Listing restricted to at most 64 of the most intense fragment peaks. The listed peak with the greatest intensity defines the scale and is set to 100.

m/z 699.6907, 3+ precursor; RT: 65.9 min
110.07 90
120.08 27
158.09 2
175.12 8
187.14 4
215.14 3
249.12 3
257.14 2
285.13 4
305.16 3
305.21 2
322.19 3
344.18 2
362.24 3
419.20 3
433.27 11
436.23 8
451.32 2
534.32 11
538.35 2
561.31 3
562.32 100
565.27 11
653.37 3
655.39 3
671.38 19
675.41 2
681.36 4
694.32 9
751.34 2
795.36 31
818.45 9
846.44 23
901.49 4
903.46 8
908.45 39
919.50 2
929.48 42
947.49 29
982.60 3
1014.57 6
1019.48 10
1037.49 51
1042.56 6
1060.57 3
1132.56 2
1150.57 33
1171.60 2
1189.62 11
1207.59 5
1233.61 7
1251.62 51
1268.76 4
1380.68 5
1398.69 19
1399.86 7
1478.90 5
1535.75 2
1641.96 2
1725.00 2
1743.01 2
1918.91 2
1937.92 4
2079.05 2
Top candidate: [TMTpro]-GAEHFTIELTEENFR (almost certain)
Modifications: a TMTpro tag on the N-terminus; Chemical formula: C87[13C]7H142N22[15N]2O30; Calculated mass: 2096.0499 Da; Precursor mass error: +0.2 ppm; Intensity explained: 88%; Bonds covered: 14 of 14; Residues whose order the peaks leave open: none
Identified fragments: b3 at 562.32; imm. H at 110.07; y10 at 1251.62; y8 at 1037.49; b6-H2O at 929.48; y7 at 908.45; y9 at 1150.57; y6 at 795.36; b6 at 947.49; imm. F at 120.08; b5 at 846.44; y11 at 1398.69; y4 at 565.27; b8 at 1189.62; a3 at 534.32; b2 at 433.27; y8-H2O at 1019.48; y5 at 694.32; a5 at 818.45; y1 at 175.12; y3 at 436.23; y10-H2O at 1233.61; b7-H2O at 1042.56; y11-H2O at 1380.68; int(TI-CO) at 187.14; b4-H2O at 681.36; int(HF) at 285.13; y3-NH3 at 419.20; int(TI) at 215.14; y2-NH3 at 305.16; int(FT) at 249.12; b7 at 1060.57; b1 at 362.24; y2 at 322.19; b8-H2O at 1171.60; int(TIE) at 344.18; a6 at 919.50; int(HF-CO) at 257.14; y1-NH3 at 158.09; whole tag at 305.21; y9-H2O at 1132.56; y12 at 1535.75
Probably co-isolated: [TMTpro]-QLVRPEQLPIYTAPPLHSK[TMTpro]/4 at m/z 699.67, with y1 at 451.32; y2 at 538.35; y3 at 675.41; y6 at 982.60; b8 at 1268.76; b10 at 1478.90; b11 at 1641.96; b12 at 1743.01

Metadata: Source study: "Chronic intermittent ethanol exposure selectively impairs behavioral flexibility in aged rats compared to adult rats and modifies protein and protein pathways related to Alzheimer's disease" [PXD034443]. The sample under study is from Rattus norvegicus. Conditions of this sample: material: hippocampus; time: aged (70 weeks old at start); tmt mix: ethanol gavage and water gavage rats; fraction: 16. Peptides were generated by digestion with trypsin. The data come from Q Exactive HF.